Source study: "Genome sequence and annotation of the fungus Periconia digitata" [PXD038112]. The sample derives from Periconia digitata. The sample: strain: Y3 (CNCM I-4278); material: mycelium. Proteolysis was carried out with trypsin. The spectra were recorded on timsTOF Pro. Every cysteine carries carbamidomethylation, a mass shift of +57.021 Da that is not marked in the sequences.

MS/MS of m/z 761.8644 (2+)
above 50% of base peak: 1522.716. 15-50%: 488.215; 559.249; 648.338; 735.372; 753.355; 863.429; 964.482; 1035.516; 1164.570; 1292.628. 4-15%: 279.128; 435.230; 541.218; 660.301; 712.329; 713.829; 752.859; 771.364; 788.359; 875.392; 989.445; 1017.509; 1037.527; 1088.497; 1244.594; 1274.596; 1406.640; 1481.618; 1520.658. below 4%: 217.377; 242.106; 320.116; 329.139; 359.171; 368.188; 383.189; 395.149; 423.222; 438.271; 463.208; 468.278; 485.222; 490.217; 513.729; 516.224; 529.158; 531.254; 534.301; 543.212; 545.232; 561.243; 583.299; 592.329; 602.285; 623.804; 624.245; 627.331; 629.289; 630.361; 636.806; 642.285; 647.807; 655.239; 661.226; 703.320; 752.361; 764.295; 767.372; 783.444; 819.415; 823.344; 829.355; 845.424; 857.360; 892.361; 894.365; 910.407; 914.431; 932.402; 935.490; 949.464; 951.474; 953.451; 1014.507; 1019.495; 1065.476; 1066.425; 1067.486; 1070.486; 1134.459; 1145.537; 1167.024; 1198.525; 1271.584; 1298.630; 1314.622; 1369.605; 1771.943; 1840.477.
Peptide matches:
- VMQEATQSGGVRPY, firm, 99%
Molecular formula: C64H103N19O22S; Mass error: -6.8 ppm; Matched intensity: 72%; Bond coverage: 12 of 13; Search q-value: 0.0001; Protein: Proteasome subunit alpha type (PDIGIT_LOCUS1636, A0A9W4U3A6); Peptide ends: one end was not made by the enzyme
Labelled peaks: y2 279.13 | b3 359.17 | y7(2+) 368.19 | y8-H2O(2+) 423.22 | y3 435.23 | b4 488.22 | a5 531.25 | y4 534.30 | b5 559.25 | b6-H2O 642.29 | y6 648.34 | b6 660.30 | y13-H2O(2+) 703.32 | y13(2+) 712.33 | y7 735.37 | parent-H2O(2+) 752.86 | parent-NH3(2+) 753.36 | b7 788.36 | y8-H2O 845.42 | b8-H2O 857.36 | y8 863.43 | b8 875.39 | b9 932.40 | y9 964.48 | b10 989.45 | y10-H2O 1017.51 | y10 1035.52 | b11-H2O 1070.49 | b11 1088.50 | y11 1164.57 | b12 1244.59 | y12-H2O 1274.60 | y12 1292.63 | y13-NH3 1406.64 | parent 1522.72